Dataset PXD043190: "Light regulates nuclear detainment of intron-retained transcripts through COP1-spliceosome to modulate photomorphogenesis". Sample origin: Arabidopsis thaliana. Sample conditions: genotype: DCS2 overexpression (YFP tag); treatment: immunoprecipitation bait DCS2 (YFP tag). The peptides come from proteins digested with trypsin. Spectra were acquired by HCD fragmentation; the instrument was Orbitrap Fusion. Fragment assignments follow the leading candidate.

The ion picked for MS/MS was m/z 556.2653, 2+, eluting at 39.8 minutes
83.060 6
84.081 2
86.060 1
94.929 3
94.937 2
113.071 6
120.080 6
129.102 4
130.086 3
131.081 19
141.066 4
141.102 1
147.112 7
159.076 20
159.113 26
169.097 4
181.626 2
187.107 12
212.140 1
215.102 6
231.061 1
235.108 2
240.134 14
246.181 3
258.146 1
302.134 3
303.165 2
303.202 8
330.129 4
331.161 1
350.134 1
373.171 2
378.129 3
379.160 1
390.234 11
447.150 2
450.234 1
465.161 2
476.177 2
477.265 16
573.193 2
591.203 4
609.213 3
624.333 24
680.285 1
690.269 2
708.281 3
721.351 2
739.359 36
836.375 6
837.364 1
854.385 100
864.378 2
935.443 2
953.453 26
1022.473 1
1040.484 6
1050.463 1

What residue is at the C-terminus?
Residue: lysine (K).

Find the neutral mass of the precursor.
By the relation M = (m/z − 1.00728) × 2, M is 1110.516 Da.

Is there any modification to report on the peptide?
No, there is none to report.

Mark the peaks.
mz,ion
854.385,y8
739.359,y7
953.453,y9
159.113,SV-28 internal
624.333,y6
159.076,b2
131.081,a2
477.265,y5
240.134,b3-18
187.107,SV internal
390.234,y4
303.202,y3
147.112,y1
1040.484,y10
215.102,VD internal
836.375,y8-18
120.080,F immonium
330.129,VDD internal
169.097,SV-18 internal
129.102,y1-18
141.066,b2-18
302.134,SVD internal
246.181,y2
130.086,y1-17
378.129,DDF internal
84.081,K-17 immonium
235.108,FS internal
373.171,b4
935.443,y9-18
465.161,DDFS internal
721.351,y7-18
1022.473,y10-18
331.161,SSGV internal
350.134,DFS internal
231.061,DD internal
837.364,y8-17
379.160,FSSG internal
258.146,b3

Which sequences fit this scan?
ASVDDFSSGVK
Confidence: confident, 99%
Close rivals: -

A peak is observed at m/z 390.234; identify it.
m/z 390.234 is y4: the last 4 residues (SGVK), charge 1+.

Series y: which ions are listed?
y1, y2, y3, y4, y5, y6, y7, y8, y9 and y10.

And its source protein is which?
(thale cress) hypothetical protein (AT9943_LOCUS14067, A0A7G2ESL0), residues 169 to 179; number of other genes with the same peptide: 5.